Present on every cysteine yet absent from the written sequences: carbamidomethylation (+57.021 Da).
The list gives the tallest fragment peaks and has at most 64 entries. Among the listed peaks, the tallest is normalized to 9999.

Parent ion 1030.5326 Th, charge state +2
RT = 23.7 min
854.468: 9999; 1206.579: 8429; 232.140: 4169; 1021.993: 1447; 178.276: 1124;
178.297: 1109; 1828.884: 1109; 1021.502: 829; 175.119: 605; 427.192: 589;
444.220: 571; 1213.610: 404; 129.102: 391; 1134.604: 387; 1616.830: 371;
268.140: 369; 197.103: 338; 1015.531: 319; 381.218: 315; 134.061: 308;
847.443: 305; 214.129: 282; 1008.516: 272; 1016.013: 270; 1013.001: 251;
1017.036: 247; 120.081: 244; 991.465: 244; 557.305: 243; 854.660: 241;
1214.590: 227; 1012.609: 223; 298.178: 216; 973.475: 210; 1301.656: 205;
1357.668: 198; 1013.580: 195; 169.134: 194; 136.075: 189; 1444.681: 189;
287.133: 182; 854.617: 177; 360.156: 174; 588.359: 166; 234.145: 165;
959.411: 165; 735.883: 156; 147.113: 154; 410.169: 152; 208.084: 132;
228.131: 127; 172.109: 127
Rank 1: GRAIFASGSPFDPVTLPDGR
Conf.: 90%
Chemical formula: C92H142N26O28
Monoisotopic mass: 2059.0487 Da
Explained intensity: 70%
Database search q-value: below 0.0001
Protein match: NADP-dependent malic enzyme (Me1, P06801)
Species: Mus musculus
Stretches of unproven order: G1-R2, A3-A6, G8-S9, P10-D12, P13-T15, P17-D18
Annotation: 175.119: y1+ +R | 232.140: y2+ +G | 444.220: y4+ +PD | 557.305: y5+ +L | 854.468: y8+ +PVT | 1213.610: y11+ +PFD | 1357.668: y13+ +GS | 1444.681: y14+ +S | 214.129: b2+ +GR | 847.443: b9+ | 1206.579: b12+ +PFD | 1616.830: b16+ | 427.192: y4-NH3+ | 197.103: b2-NH3+ | 268.140: b3-NH3+ | 381.218: b4-NH3+ | 360.156: internal PFD | 120.081: F immonium

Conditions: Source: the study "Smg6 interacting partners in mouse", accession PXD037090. The sample comes from Mus musculus. Sample details: material: chromatoid body from testis; genotype: Smg6 germ-cell conditional knockout (Ngn3-Cre); extract: DDX4 immunoprecipitation (chromatoid body isolation). Protein cleavage by trypsin. Instrument: LTQ Orbitrap Elite; fragmentation: HCD.